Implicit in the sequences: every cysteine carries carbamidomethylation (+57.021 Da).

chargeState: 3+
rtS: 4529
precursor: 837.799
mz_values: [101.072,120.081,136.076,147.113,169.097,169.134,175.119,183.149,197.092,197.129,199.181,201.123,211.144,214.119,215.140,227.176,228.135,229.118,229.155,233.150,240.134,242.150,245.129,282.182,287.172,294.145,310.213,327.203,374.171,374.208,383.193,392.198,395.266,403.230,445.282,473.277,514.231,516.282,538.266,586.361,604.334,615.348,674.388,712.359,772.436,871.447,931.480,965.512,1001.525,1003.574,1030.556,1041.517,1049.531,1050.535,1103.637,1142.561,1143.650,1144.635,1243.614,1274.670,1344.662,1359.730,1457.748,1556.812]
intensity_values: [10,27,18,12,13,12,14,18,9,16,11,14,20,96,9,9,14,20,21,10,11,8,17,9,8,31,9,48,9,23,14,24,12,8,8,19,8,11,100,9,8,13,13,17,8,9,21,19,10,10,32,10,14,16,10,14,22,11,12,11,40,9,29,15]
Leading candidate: VNLIAAPLYVITTTTLDHEEGLK
Chance of being right: 99%
Calculated mass: 2510.3632 Da
Cleavages seen: 11 of 22
Source protein: Eukaryotic translation initiation factor 2 subunit 1 (LOC116288915, A0A6P8HGD1)
Protein positions: 225-247
Measured neutral mass: 2510.375 Da
Identified fragments: immonium Y (136.08), y1 (147.11), b2-NH3 (197.09), b2 (214.12), internal-AAP (240.13), internal-APL (282.18), b3 (327.20), internal-PLY (374.21), internal-PLYV (473.28), internal-PLYVI (586.36), y6 (712.36), y17 2+ (965.51), y9 (1041.52), y10 (1142.56), y11 (1243.61), y12 (1344.66), y13 (1457.75), y14 (1556.81)

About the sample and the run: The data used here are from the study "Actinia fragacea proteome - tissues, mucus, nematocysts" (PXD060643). Sample species: Actinia fragacea. Sample conditions: extract: SDT buffer protein extract, trypsin digest. Cleaved with trypsin. Acquisition: HCD on Q Exactive HF.